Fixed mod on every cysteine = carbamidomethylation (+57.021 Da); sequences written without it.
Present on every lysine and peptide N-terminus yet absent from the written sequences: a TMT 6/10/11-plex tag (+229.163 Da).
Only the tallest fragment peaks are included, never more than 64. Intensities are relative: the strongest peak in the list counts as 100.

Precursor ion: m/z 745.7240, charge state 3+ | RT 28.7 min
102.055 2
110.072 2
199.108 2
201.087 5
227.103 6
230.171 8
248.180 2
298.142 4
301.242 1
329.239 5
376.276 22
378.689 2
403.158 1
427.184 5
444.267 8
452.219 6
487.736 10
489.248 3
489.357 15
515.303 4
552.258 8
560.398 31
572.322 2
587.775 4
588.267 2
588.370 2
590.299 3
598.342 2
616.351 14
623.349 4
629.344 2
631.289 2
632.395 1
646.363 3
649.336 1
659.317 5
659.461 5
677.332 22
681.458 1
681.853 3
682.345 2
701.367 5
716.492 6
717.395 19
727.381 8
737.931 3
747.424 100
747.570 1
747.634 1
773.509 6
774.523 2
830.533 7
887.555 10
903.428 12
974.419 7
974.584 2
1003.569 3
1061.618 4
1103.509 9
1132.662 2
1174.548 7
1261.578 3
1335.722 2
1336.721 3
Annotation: 376.276 [y1]; 489.357 [y2]; 560.398 [y3]; 659.461 [y4]; 716.492 [y5]; 773.509 [y6]; 830.533 [y7]; 887.555 [y8]; 974.584 [y9]; 1061.618 [y10]; 1132.662 [y11]; 489.248 [b3]; 590.299 [b4]; 677.332 [b5]; 903.428 [b7]; 1103.509 [b9]; 1174.548 [b10]; 1261.578 [b11]; 659.317 [b5-H2O]; 649.336 [a5]; 298.142 [internal PEA]; 427.184 [internal PEAE]; 102.055 [immonium E]; 230.171 [intact tag]
Suggested sequence: GSDTSPEAEASSGGGGVALK
Confidence in the match: very strong, 99%
Next best: none
Elemental formula: C87[13C]8H157N23[15N]2O36; Theoretical neutral mass: 2234.1432 Da; Mass error: +3.1 ppm; Share of listed intensity explained: 43%; Bonds covered: 15 of 19; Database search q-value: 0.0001; Precursor neutral mass: 2234.150 Da

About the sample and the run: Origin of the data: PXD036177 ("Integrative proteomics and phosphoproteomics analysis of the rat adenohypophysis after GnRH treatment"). Sample organism: Rattus norvegicus. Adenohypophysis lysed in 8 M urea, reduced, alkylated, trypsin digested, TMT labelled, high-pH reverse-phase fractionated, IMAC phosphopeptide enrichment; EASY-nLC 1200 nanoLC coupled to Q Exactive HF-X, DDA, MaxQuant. The sample: material: adenohypophysis; multiplexed conditions: negative control and GnRH (gonadorelin) treated. Proteolytic enzyme: trypsin. MS/MS fragmentation: HCD.